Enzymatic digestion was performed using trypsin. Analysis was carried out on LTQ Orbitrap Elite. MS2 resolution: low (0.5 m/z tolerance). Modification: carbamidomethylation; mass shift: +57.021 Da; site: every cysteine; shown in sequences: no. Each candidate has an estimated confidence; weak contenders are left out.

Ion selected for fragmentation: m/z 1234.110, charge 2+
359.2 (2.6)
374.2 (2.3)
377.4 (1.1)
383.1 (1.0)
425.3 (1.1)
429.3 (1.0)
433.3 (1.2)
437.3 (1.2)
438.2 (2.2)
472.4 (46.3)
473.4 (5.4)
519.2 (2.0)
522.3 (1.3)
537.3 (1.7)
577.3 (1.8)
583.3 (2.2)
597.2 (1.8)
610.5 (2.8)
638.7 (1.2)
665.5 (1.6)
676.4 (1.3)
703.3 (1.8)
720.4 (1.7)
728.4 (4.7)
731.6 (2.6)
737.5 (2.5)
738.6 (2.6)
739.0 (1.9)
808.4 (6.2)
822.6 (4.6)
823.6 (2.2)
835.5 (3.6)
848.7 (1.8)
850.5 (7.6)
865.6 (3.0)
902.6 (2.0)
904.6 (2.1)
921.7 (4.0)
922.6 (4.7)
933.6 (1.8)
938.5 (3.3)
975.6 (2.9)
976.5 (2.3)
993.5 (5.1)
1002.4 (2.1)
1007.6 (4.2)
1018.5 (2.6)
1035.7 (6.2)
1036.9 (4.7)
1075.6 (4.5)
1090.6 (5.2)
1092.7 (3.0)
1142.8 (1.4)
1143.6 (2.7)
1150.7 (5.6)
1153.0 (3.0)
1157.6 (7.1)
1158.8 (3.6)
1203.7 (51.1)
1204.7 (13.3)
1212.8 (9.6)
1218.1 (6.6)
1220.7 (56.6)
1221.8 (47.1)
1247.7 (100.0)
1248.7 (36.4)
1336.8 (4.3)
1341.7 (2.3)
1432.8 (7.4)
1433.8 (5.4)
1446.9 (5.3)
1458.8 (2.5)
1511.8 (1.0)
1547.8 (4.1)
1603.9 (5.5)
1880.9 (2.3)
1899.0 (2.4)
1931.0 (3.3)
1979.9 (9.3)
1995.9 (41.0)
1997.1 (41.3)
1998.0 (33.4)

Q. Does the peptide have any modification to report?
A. No, none to report.

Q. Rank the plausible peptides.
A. HRNETVLANPDQVQFMDISPR (0.99)

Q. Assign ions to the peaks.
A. 359.2 is y3, 472.4 is y4, 473.4 is y4 isotope, 519.2 is b4-H2O, 537.3 is b4, 610.5 is a5, 720.4 is b6-NH3, 737.5 is b6, 822.6 is a7, 850.5 is b7, 865.6 is y7, 904.6 is b8-NH3, 921.7 is b8, 975.6 is y8-H2O, 993.5 is y8, 1007.6 is a9, 1018.5 is b9-NH3, 1035.7 is b9, 1036.9 is b9 isotope, 1075.6 is y9-NH3, 1092.7 is y9, 1203.7 is y10-NH3, 1204.7 is y10-NH3 isotope, 1220.7 is y10, 1221.8 is y10 isotope, 1247.7 is b11, 1248.7 is b11 isotope, 1432.8 is y12, 1433.8 is y12 isotope, 1446.9 is a13, 1880.9 is b16, 1931.0 is y17, 1995.9 is b17, 1997.1 is b17 isotope